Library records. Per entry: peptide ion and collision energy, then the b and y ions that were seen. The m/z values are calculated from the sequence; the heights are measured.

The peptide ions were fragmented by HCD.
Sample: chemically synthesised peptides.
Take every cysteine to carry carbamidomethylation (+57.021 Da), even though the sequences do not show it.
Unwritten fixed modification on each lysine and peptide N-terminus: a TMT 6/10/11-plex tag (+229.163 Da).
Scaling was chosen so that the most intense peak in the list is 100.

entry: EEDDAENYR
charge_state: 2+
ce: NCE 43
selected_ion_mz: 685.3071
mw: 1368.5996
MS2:
175.119: 61% y1+ / 338.182: 17% y2+ /
359.213: 27% b1+ / 452.225: 33% y3+ /
488.255: 19% b2+ / 581.268: 5% y4+ /
603.282: 38% b3+ / 652.305: 87% y5+ /
718.309: 100% b4+ / 767.332: 31% y6+ /
789.346: 41% b5+ / 882.359: 11% y7+ /
918.389: 33% b6+ / 1011.401: 11% y8+ /
1032.432: 12% b7+

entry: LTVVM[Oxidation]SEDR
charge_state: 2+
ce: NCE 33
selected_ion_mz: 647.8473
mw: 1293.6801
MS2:
175.119: 100% y1+ / 290.146: 69% y2+ /
343.254: 42% b1+ / 419.188: 4% y3+ /
444.302: 16% b2+ / 506.221: 7% y4+ /
543.370: 25% b3+ / 642.439: 29% b4+ /
653.256: 2% y5+ / 752.324: 3% y6+ /
789.474: 4% b5+ / 851.393: 2% y7+ /
876.506: 2% b6+ / 952.440: 7% y8+ /
1005.549: 5% b7+ / 1120.576: 7% b8+

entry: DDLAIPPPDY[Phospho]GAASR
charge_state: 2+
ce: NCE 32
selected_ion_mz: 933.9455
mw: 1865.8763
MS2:
175.119: 4% y1+ / 262.151: 2% y2+ /
333.188: 2% y3+ / 345.197: 7% b1+ /
460.224: 26% b2+ / 507.208: 1% y9++ /
555.734: 4% y10++ / 573.308: 15% b3+ /
644.345: 77% b4+ / 704.276: 21% y6+ /
757.429: 99% b5+ / 819.303: 1% y7+ /
854.482: 5% b6+ / 916.356: 10% y8+ /
1013.409: 14% y9+ / 1110.462: 100% y10+ /
1223.546: 6% y11+ / 1294.583: 4% y12+ /
1407.667: 5% y13+ / 1522.694: 1% y14+

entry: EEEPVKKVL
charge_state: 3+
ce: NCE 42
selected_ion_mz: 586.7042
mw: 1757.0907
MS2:
132.102: 1% y1+ / 231.170: 24% y2+ /
359.213: 75% b1+ / 473.347: 14% y4++ /
488.255: 79% b2+ / 522.881: 4% y5++ /
571.407: 92% y6++ / 585.842: 27% b6++ /
588.428: 36% y3+ / 617.298: 100% b3+ /
635.929: 16% y7++ / 700.450: 23% y8++ /
714.351: 12% b4+ / 764.471: 4% b7++ /
813.419: 20% b5+ / 945.686: 7% y4+ /
1044.755: 3% y5+

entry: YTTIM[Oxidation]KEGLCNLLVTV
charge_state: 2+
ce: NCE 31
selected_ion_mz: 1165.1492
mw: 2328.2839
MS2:
219.134: 3% y2+ / 393.234: 7% b1+ /
494.281: 4% b2+ / 595.329: 4% b3+ /
699.889: 1% b8++ / 708.413: 6% b4+ /
756.431: 6% b9++ / 836.446: 7% b10++ /
855.448: 2% b5+ / 893.468: 29% b11++ /
918.512: 26% y14++ / 931.528: 1% y8+ /
950.010: 66% b12++ / 1006.552: 100% b13++ /
1056.086: 83% b14++ / 1106.610: 20% b15++ /
1212.706: 2% b6+ / 1341.749: 4% b7+ /
1474.850: 1% y11+ / 1511.854: 2% b9+

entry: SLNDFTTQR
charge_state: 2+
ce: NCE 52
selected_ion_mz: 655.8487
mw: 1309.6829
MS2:
175.119: 73% y1+ / 303.178: 12% y2+ /
317.202: 78% b1+ / 404.225: 8% y3+ /
430.286: 35% b2+ / 505.273: 4% y4+ /
544.329: 36% b3+ / 652.341: 12% y5+ /
659.356: 100% b4+ / 806.425: 3% b5+

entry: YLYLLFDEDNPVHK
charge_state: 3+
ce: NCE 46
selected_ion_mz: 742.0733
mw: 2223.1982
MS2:
257.171: 37% y2++ / 306.705: 2% y3++ /
376.276: 71% y1+ / 393.234: 50% b1+ /
506.318: 68% b2+ / 513.335: 63% y2+ /
612.403: 10% y3+ / 669.381: 100% b3+ /
709.456: 11% y4+ / 782.465: 63% b4+ /
823.499: 1% y5+ / 895.549: 20% b5+ /
1042.617: 2% b6+ / 1157.644: 4% b7+ /
1401.714: 1% b9+

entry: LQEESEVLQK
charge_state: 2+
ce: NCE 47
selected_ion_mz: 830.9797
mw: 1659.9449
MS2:
343.254: 100% b1+ / 376.276: 47% y1+ /
471.313: 60% b2+ / 504.334: 26% y2+ /
600.355: 34% b3+ / 617.418: 14% y3+ /
716.487: 4% y4+ / 729.398: 36% b4+ /
816.430: 28% b5+ / 945.473: 37% b6+ /
1044.541: 7% b7+

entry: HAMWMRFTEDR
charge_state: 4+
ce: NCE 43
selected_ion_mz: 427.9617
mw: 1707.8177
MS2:
175.119: 64% y1+ / 184.118: 30% b1++ /
219.637: 3% b2++ / 290.146: 25% y2+ /
367.229: 100% b1+ / 419.188: 5% y3+ /
438.266: 42% b2+ / 477.727: 9% y7++ /
520.236: 9% y4+ / 569.307: 7% b3+ /
570.766: 8% y8++ / 636.287: 2% y9++ /
667.305: 13% y5+ / 823.406: 3% y6+

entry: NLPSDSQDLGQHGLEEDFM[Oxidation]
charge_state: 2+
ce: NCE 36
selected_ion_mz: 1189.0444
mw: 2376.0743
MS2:
166.053: 11% y1+ / 313.122: 12% y2+ /
344.213: 100% b1+ / 428.149: 3% y3+ /
457.297: 93% b2+ / 554.350: 3% b3+ /
641.382: 8% b4+ / 646.285: 3% y11++ /
756.409: 64% b5+ / 761.378: 22% b12++ /
789.889: 48% b13++ / 843.441: 11% b6+ /
846.431: 15% b14++ / 910.952: 18% b15++ /
971.500: 11% b7+ / 975.474: 7% b16++ /
993.398: 8% y8+ / 1032.987: 21% b17++ /
1086.526: 49% b8+ / 1178.478: 2% y10+ /
1199.611: 12% b9+ / 1256.632: 11% b10+ /
1384.691: 17% b11+ / 1521.750: 2% b12+